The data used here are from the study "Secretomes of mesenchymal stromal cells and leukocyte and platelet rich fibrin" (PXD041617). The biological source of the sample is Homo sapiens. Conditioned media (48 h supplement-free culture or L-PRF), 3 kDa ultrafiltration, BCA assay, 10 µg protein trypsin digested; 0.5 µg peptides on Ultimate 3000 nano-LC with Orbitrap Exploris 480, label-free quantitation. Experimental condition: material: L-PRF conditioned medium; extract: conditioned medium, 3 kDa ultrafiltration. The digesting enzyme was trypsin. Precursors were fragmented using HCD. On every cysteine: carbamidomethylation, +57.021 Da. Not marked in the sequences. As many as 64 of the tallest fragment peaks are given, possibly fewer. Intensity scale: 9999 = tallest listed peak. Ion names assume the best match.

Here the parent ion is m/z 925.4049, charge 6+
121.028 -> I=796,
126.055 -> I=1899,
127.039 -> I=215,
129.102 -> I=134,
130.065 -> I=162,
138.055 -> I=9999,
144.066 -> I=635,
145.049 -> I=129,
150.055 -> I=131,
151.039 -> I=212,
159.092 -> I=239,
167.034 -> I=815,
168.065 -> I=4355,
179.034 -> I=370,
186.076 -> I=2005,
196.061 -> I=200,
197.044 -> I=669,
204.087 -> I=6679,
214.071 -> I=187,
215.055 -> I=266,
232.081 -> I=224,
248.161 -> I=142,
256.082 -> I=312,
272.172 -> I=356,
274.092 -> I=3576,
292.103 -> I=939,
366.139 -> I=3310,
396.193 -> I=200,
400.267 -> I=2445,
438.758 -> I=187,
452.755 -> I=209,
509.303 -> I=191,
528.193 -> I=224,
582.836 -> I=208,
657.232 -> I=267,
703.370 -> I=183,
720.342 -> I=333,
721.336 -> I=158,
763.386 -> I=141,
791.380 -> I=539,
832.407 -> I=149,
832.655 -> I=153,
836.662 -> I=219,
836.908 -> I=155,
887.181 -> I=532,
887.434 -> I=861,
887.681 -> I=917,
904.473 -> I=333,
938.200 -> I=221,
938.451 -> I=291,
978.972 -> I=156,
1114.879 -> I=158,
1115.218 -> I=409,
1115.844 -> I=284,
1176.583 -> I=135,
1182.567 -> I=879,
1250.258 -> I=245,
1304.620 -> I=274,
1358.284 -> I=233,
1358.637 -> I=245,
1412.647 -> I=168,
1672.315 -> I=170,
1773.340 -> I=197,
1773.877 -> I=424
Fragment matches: no assignments
Putative peptide: unassigned
Precursor neutral mass: 5546.386 Da